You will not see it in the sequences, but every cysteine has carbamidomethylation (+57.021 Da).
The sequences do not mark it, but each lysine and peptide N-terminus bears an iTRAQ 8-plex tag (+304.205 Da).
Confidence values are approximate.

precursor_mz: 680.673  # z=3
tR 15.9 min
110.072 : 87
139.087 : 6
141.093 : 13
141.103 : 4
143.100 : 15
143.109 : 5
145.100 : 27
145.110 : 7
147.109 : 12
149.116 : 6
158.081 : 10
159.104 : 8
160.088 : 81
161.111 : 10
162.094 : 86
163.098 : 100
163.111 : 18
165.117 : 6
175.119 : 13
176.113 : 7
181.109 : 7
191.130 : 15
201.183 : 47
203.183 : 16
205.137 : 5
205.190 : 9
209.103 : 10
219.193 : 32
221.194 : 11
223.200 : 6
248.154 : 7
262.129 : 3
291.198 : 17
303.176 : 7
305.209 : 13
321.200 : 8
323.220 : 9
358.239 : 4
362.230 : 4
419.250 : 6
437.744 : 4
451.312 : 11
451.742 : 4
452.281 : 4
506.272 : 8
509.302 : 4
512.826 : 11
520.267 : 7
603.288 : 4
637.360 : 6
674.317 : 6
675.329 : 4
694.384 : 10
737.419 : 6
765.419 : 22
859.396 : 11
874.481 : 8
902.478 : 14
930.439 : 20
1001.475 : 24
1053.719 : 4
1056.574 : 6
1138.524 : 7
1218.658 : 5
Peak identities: 175.119 y1 +R | 303.176 y3 +AG | 603.288 y6 +GNE | 674.317 y7 +A | 859.396 y9 +GQ | 930.439 y10 +A | 1001.475 y11 +A | 1138.524 y12 +H | 452.281 b1 +F | 509.302 b2 +G | 637.360 b3 +Q | 694.384 b4 +G | 765.419 b5 +A | 902.478 b6 +H | 451.742 b6^2 | 520.267 b7^2 +H | 675.329 b11-17^2 | 737.419 a5 | 874.481 a6 | 110.072 immonium H
Proposed peptide: FGQGAHHAAGQAGNEAGR
Match probability: 0.99
Mods: only the fixed ones; Chemical formula: C78[13C]7H130N31[15N]O27; Calculated mass: 2038.9988 Da; Intensity explained: 28%; Bonds covered: 13 of 17; Order not shown by the fragments: G10-Q11, G13-E15, A16-G17

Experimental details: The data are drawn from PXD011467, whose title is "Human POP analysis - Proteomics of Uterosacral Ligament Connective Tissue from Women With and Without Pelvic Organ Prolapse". Source species: Homo sapiens. Recorded for this sample: material: uterosacral ligament connective tissue. Enzyme: trypsin. Spectra were acquired on Q Exactive.